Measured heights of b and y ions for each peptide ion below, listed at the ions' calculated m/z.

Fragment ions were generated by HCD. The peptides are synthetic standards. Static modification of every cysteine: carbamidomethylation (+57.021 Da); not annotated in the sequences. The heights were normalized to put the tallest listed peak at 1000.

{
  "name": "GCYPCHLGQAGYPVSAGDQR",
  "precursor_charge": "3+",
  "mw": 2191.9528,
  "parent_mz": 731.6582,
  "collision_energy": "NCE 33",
  "peaks": {"175.119": [50, "y1"], "218.059": [180, "b2"], "303.178": [420, "y2"], "381.123": [30, "b3"], "415.212": [170, "y8^2+"], "475.226": [80, "y4"], "496.743": [30, "y9^2+"], "546.263": [90, "y5"], "601.247": [40, "b11^2+"], "633.295": [530, "y6"], "682.779": [10, "b12^2+"], "732.363": [370, "y7"], "775.265": [20, "b6"], "778.384": [20, "y15^2+"], "829.416": [1000, "y8"], "888.349": [70, "b7"], "906.926": [70, "y17^2+"], "988.458": [20, "y18^2+"], "992.480": [40, "y9"], "1049.501": [90, "y10"], "1073.429": [40, "b9"], "1120.538": [50, "y11"], "1144.466": [30, "b10"], "1201.488": [120, "b11"], "1305.618": [40, "y13"], "1364.551": [100, "b12"]}
}

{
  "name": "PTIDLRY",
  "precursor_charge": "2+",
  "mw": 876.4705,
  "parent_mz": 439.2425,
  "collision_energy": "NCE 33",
  "peaks": {"182.081": [50, "y1"], "199.108": [620, "b2"], "338.182": [60, "y2"], "348.706": [40, "b6^2+"], "427.219": [10, "b4"], "451.266": [110, "y3"], "780.425": [1000, "y6"]}
}

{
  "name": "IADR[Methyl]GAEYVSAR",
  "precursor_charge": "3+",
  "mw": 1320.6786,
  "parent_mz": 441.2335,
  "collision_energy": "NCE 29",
  "peaks": {"175.119": [110, "y1"], "185.128": [20, "b2"], "216.632": [10, "y4^2+"], "246.156": [30, "y2"], "298.164": [20, "y5^2+"], "333.188": [410, "y3"], "432.257": [440, "y4"], "511.773": [150, "y9^2+"], "569.286": [320, "y10^2+"], "595.320": [260, "y5"], "598.331": [70, "b6"], "604.805": [1000, "y11^2+"], "724.362": [40, "y6"], "727.373": [240, "b7"], "852.421": [10, "y8"], "890.437": [130, "b8"]}
}

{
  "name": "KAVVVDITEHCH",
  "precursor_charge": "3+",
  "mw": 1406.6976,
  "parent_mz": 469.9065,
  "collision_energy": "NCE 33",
  "peaks": {"156.077": [1000, "y1"], "200.139": [101, "b2"], "227.087": [146, "y3^2+"], "291.608": [34, "y4^2+"], "299.208": [225, "b3"], "306.689": [11, "b6^2+"], "316.107": [674, "y2"], "342.132": [270, "y5^2+"], "398.276": [494, "b4"], "398.674": [180, "y6^2+"], "453.166": [595, "y3"], "456.187": [90, "y7^2+"], "497.345": [169, "b5"], "505.722": [157, "y8^2+"], "555.256": [90, "y9^2+"], "582.209": [281, "y4"], "604.790": [34, "y10^2+"], "612.372": [697, "b6"], "640.309": [34, "y11^2+"], "683.257": [697, "y5"], "725.456": [90, "b7"], "796.341": [157, "y6"], "911.368": [315, "y7"], "1010.436": [213, "y8"], "1109.504": [67, "y9"]}
}

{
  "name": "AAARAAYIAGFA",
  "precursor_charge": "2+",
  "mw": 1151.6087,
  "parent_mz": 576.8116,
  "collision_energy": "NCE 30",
  "peaks": {"237.123": [290, "y2"], "294.145": [60, "y3"], "338.182": [40, "b7^2+"], "365.182": [40, "y4"], "370.220": [10, "b4"], "394.724": [100, "b8^2+"], "430.243": [80, "b9^2+"], "441.257": [10, "b5"], "458.754": [30, "b10^2+"], "512.294": [50, "b6"], "675.357": [220, "b7"], "788.441": [300, "b8"], "859.478": [330, "b9"], "916.500": [1000, "b10"], "1063.568": [10, "b11"]}
}

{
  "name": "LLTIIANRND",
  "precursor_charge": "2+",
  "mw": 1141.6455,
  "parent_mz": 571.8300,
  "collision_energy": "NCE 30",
  "peaks": {"227.175": [440, "b2"], "248.088": [20, "y2"], "328.223": [320, "b3"], "351.680": [40, "y6^2+"], "404.189": [30, "y3"], "441.307": [100, "b4"], "458.746": [20, "y8^2+"], "518.232": [200, "y4"], "589.269": [660, "y5"], "702.353": [1000, "y6"], "815.437": [310, "y7"], "895.572": [20, "b8"], "916.485": [830, "y8"], "1029.569": [70, "y9"]}
}

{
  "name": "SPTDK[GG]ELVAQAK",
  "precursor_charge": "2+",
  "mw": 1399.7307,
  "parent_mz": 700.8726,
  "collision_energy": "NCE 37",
  "peaks": {"147.113": [550, "y1"], "185.092": [450, "b2"], "218.150": [690, "y2"], "286.140": [160, "b3"], "346.208": [290, "y3"], "401.167": [150, "b4"], "417.246": [1000, "y4"], "516.314": [480, "y5"], "629.398": [440, "y6"], "643.305": [120, "b5"], "657.357": [250, "y11^2+"], "758.441": [430, "y7"], "772.347": [270, "b6"], "885.431": [180, "b7"], "984.500": [130, "b8"], "1000.579": [160, "y8"], "1115.605": [210, "y9"], "1216.653": [310, "y10"]}
}

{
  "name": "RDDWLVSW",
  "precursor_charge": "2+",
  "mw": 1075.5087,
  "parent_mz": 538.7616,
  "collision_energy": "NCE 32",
  "peaks": {"205.097": [770, "y1"], "272.135": [30, "b2"], "292.129": [1000, "y2"], "387.162": [230, "b3"], "573.242": [300, "b4"], "686.326": [880, "b5"], "785.394": [970, "b6"], "872.426": [290, "b7"]}
}

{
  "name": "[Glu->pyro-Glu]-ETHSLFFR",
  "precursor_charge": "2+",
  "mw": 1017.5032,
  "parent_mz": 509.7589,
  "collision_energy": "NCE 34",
  "peaks": {"175.119": [260, "y1"], "213.087": [20, "b2"], "322.187": [190, "y2"], "350.146": [450, "b3"], "403.719": [410, "y6^2+"], "437.178": [330, "b4"], "454.243": [30, "y7^2+"], "469.256": [510, "y3"], "550.262": [100, "b5"], "582.340": [430, "y4"], "669.372": [1000, "y5"], "697.330": [60, "b6"], "806.431": [40, "y6"]}
}

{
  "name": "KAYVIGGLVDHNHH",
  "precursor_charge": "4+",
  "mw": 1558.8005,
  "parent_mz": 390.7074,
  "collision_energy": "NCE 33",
  "peaks": {"156.077": [870, "y1"], "200.139": [130, "b2"], "272.622": [90, "y4^2+"], "293.136": [100, "y2"], "330.136": [120, "y5^2+"], "363.203": [230, "b3"], "379.670": [240, "y6^2+"], "385.217": [10, "b11^3+"], "407.179": [130, "y3"], "436.212": [80, "y7^2+"], "462.271": [1000, "b4"], "464.723": [80, "y8^2+"], "493.234": [330, "y9^2+"], "544.237": [130, "y4"], "549.776": [10, "y10^2+"], "659.264": [220, "y5"], "758.333": [110, "y6"]}
}

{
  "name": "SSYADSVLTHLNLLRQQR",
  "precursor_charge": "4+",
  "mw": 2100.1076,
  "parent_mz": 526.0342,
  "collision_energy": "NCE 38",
  "peaks": {"175.071": [210, "b2"], "175.119": [550, "y1"], "393.235": [120, "y9^3+"], "407.256": [40, "y6^2+"], "426.918": [40, "y10^3+"], "431.236": [110, "y3"], "464.278": [50, "y7^2+"], "464.613": [50, "y11^3+"], "520.820": [300, "y8^2+"], "589.349": [490, "y9^2+"], "639.873": [860, "y10^2+"], "696.415": [1000, "y11^2+"], "745.949": [210, "y12^2+"], "789.465": [430, "y13^2+"], "846.979": [330, "y14^2+"], "882.497": [220, "y15^2+"], "927.548": [30, "y7"]}
}